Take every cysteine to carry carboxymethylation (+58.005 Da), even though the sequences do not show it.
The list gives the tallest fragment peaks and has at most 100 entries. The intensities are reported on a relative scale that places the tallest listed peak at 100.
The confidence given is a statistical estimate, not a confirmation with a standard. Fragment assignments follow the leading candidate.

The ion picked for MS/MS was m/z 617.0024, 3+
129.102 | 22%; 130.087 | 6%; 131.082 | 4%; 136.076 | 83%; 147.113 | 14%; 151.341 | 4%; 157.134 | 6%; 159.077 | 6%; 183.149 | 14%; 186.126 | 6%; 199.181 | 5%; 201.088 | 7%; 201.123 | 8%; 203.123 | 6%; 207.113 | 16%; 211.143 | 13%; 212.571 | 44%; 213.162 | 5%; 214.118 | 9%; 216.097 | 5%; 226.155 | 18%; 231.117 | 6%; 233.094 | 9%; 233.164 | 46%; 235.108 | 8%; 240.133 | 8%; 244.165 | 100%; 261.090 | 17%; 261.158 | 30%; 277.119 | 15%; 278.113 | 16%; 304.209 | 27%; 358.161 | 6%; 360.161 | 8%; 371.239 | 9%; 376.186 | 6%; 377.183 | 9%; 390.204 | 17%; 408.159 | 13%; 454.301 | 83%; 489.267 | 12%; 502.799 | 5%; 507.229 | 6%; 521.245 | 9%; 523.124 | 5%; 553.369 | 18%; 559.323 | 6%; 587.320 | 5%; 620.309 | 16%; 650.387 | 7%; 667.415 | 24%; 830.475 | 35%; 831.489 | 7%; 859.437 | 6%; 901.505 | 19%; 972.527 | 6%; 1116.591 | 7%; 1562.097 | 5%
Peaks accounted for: y_1-18 (129.102), y_1-17 (130.087), internal SA-28 (131.082), immonium Y (136.076), y_1 (147.113), internal SA (159.077), internal PL-28 (183.149), internal MV-28 (203.123), internal AY-28 (207.113), internal PL (211.143), internal NV (214.118), internal GSA (216.097), y_2-18 (226.155), internal MV (231.117), internal EM-28 (233.094), a_2 (233.164), internal AY (235.108), y_2 (244.165), internal EM (261.090), b_2 (261.158), internal FE (277.119), internal YN (278.113), internal YNV (377.183), b_3 (390.204), internal FEM (408.159), y_4 (454.301), internal FEMV (507.229), b_4 (521.245), y_5 (553.369), b_5 (620.309), y_6-17 (650.387), y_6 (667.415), y_7 (830.475), b_8-18 (859.437), y_8 (901.505), y_11 (1116.591)
Top candidate: LFEMVLGSAAYNVPLPK
Estimated confidence: high, 99%
Lower-ranked matches: none close
Elemental formula: C87H137N19O23S; Monoisotopic mass: 1847.9855 Da; Error: -0.1 ppm; Bonds covered: 12 of 16; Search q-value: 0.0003; Protein match: MICOS complex subunit MIC60 (IMMT, U3CNY6); Species: Callithrix jacchus; Precursor neutral mass: 1847.985 Da; Order not shown by the fragments: L1-F2, G7-A9, P14-L15

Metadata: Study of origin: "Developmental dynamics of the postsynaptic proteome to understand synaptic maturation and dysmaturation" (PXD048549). Species in the dataset: Callithrix jacchus and Mus musculus. Experimental condition: health: normal; time: adult; extract: postsynaptic density fraction. The peptides come from proteins digested with trypsin. The peptide ions were fragmented by HCD; the mass spectrometer was Q Exactive HF-X.